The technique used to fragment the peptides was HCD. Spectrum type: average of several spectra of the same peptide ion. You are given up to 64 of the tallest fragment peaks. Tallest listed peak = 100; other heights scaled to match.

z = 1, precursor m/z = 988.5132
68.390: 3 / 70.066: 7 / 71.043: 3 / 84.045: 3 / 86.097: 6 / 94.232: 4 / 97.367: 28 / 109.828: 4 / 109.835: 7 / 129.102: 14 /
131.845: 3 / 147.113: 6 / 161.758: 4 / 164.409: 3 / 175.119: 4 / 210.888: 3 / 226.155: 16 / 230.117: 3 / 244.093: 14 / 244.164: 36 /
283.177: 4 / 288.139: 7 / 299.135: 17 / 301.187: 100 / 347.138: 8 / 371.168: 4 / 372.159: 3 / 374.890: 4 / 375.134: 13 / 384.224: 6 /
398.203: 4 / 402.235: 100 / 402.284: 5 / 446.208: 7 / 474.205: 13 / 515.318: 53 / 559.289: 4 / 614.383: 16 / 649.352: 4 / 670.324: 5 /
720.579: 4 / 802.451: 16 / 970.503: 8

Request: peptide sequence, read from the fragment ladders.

Precursor m/z 988.5132 at 1+ works out to 987.506 Da neutral mass.

y ions in order from the C-terminus, measured from water plus a proton (19.018):
y1 147.113: +128.095 = K
y2 244.164: +97.051 = P
y3 301.187: +57.023 = G
y4 402.235: +101.048 = T
y5 515.318: +113.083 = L/I
y6 614.383: +99.065 = V
y8 802.451: +188.068 = a gap (could be G + M, or S + T, in either order)
Spacing between the final y ion and MH+: 186.06 = a gap (could be W, or A + D, or E + G, in either order)

b ladder, starting at 1.007 for a proton, read from the N-terminus:
b? 244.093: +243.086 = a gap (could be D + Q, or E + N, or G + W, in either order)
b? 375.134: +131.041 = M
b? 474.205: +99.071 = V

Between the cleavages of b 244.093 and y 802.451, by the precursor mass: 57.02 = G

Result: [186.06]GMVLTGPK, incomplete where a mass is shown. Mass does not tell L from I, so L stands for either.

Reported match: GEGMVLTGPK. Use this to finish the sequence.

Gap 186.06 -> GE (186.064)
Calculated mass 987.506 Da; observed 987.506 Da.

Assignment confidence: secure, 99%
Annotated peaks:
mz,ion
301.187,y3
402.235,y4
515.318,y5
244.164,y2
802.451,y8
614.383,y6
226.155,y2-H2O
244.093,b3
129.102,y1-H2O
474.205,b5
375.134,b4
347.138,a4
970.503,precursor-H2O
446.208,a5
70.066,immonium P
288.139,int. GMV
147.113,y1
384.224,y4-H2O
86.097,immonium L/I
670.324,b7-H2O
283.177,y3-H2O
84.045,immonium E-H2O